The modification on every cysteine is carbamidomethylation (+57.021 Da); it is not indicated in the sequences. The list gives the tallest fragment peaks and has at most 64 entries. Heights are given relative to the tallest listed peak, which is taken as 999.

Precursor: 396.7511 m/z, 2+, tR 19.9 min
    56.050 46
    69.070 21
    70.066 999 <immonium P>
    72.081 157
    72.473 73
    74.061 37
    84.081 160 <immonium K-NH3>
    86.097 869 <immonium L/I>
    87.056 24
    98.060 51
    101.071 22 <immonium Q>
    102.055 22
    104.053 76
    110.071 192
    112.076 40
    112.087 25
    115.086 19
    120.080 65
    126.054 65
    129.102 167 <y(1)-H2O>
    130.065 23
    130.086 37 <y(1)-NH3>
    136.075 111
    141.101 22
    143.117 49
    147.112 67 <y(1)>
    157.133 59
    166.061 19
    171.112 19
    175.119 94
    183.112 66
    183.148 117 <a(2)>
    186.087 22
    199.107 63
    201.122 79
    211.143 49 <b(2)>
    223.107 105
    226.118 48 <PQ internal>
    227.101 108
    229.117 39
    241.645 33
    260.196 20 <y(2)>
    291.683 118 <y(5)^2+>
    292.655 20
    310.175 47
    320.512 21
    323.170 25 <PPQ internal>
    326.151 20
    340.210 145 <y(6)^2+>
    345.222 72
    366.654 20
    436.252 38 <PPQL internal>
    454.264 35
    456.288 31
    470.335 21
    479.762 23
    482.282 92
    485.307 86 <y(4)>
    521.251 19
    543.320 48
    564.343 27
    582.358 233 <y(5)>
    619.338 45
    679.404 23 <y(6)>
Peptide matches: {"IPPPQLK": "95%"}
Chemical formula: C38H65N9O9
Monoisotopic mass: 791.4905 Da
Matched intensity: 58%
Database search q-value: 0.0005
Protein's organism: Nitrospira moscoviensis
Measured neutral mass: 791.488 Da

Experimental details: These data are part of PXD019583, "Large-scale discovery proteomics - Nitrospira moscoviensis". Origin (species): Nitrospira moscoviensis. Experimental condition: run type: fraction series; strain: M-1; genome: NZ_CP011801.1; material: cells; medium: NOB mineral salts medium with nitrite; setting: membrane bioreactor, steady state; extract: soluble protein fraction, high pH reversed-phase fractionated; fraction: high pH fraction 3. Digestion was done with trypsin. Spectra from Q Exactive.